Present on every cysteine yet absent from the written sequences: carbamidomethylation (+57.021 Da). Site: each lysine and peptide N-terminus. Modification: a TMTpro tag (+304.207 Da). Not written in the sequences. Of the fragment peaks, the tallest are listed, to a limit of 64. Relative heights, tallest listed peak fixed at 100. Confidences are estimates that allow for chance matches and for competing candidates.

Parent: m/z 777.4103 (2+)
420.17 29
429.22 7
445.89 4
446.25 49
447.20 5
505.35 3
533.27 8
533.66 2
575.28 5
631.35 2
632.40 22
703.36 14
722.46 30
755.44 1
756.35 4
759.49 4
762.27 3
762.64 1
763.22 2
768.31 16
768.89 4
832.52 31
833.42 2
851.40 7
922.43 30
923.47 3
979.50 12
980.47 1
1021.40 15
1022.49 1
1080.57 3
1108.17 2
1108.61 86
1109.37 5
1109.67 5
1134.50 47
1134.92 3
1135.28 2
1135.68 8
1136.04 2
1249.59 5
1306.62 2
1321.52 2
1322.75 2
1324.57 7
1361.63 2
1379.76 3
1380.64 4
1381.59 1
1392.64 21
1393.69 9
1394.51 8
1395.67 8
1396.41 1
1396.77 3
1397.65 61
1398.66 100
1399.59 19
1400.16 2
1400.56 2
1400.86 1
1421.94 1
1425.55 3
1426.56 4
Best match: DLVAEFEPSSR
How sure: very strong
PTMs: only the fixed ones | Cleavages seen: 8 of 10 | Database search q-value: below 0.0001 | From protein: TolB protein (KY5_0227c, A0A291Q171) | Location: 1037-1047 | Organism: Streptomyces formicae | Order taken from the database: P8-S10
Marked peaks: 420.17 b1, 429.22 y4-NH3, 446.25 y4, 447.20 y4 isotope, 505.35 a2, 533.27 b2, 575.28 y5, 632.40 b3, 703.36 b4, 722.46 y6, 768.31 p-H2O++, 832.52 b5, 851.40 y7, 922.43 y8, 923.47 y8 isotope, 979.50 b6, 980.47 b6 isotope, 1021.40 y9, 1022.49 y9 isotope, 1080.57 a7, 1108.61 b7, 1134.50 y10, 1361.63 b10-H2O, 1379.76 b10

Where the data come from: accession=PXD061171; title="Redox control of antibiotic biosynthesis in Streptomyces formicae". The sample is from Streptomyces formicae. Experimental condition: material: whole-cell biomass; medium: SFM agar; time: 5 days growth. Cleaved with trypsin. Acquisition details: instrument Orbitrap Eclipse, fragmentation CID. Fragment masses are of low resolution, good to about 0.5 m/z.